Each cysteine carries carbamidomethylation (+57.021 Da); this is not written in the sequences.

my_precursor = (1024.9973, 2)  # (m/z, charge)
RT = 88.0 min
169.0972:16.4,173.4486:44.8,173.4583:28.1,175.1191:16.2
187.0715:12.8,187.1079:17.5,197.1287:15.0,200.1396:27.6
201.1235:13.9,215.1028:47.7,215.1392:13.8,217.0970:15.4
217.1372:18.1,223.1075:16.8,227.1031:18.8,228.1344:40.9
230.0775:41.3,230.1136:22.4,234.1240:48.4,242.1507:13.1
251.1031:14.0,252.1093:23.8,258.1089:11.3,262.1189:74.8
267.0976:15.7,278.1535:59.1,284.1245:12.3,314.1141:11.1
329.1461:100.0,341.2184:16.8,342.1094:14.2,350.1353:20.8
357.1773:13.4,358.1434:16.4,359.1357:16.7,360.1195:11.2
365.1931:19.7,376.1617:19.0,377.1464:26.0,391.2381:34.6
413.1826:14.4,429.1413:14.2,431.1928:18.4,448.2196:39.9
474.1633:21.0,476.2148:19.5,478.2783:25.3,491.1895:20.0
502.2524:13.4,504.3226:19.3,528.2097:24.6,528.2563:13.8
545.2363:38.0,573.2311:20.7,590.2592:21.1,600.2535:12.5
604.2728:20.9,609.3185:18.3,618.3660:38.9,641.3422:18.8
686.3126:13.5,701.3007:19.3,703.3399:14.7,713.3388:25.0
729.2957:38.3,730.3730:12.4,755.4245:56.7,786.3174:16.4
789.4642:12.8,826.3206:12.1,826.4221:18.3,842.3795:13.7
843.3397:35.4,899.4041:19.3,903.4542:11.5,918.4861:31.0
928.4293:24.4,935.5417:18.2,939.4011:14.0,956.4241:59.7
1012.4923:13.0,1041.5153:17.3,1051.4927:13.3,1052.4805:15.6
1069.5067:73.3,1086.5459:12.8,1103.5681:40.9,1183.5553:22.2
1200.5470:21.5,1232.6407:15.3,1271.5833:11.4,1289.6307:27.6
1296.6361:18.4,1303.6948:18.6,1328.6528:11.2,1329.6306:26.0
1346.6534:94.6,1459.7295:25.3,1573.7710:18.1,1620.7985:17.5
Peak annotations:
m/z 187.1079: a2
m/z 215.1028: b2
m/z 228.1344: internal LGG
m/z 278.1535: y2
m/z 329.1461: b3
m/z 341.2184: internal NLL
m/z 357.1773: internal LGGE
m/z 365.1931: internal HNL
m/z 376.1617: internal NFN
m/z 377.1464: internal DNF
m/z 391.2381: y3
m/z 448.2196: a4
m/z 476.2148: b4
m/z 478.2783: internal HNLL
m/z 491.1895: internal DNFN
m/z 504.3226: y4
m/z 528.2563: internal YHNL
m/z 573.2311: b5-NH3
m/z 590.2592: b5
m/z 618.3660: y5
m/z 686.3126: b6-NH3
m/z 703.3399: b6
m/z 730.3730: y13 2+
m/z 755.4245: y6
m/z 918.4861: y7
m/z 1086.5459: y9-NH3
m/z 1103.5681: y9
m/z 1289.6307: y11
m/z 1328.6528: y12-H2O
m/z 1329.6306: y12-NH3
m/z 1346.6534: y12
m/z 1459.7295: y13
m/z 1573.7710: y14
Candidate: VDNFNLGGEGQYHNLLMK, 99%
Calculated mass: 2047.9786 Da
Error: +0.7 ppm
Intensity explained: 41%
Backbone bonds with an ion: 13 of 17
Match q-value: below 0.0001
From protein: Autotransporter beta-domain protein (HMPREF0397_0488, D5RBA3)
Location: 660-677
Precursor neutral mass: 2047.980 Da

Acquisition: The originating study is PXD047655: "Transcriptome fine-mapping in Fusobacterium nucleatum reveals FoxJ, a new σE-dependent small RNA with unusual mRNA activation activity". The sample material stems from Fusobacterium nucleatum subsp. nucleatum ATCC 23726. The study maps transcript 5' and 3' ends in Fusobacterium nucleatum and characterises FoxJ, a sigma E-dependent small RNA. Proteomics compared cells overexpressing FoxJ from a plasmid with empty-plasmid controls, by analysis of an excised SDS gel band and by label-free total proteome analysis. Experimental condition: strain: ATCC 23726; material: cells; genome: NZ_CP028109.1. For digestion, trypsin was used. Acquisition: HCD on Orbitrap Fusion.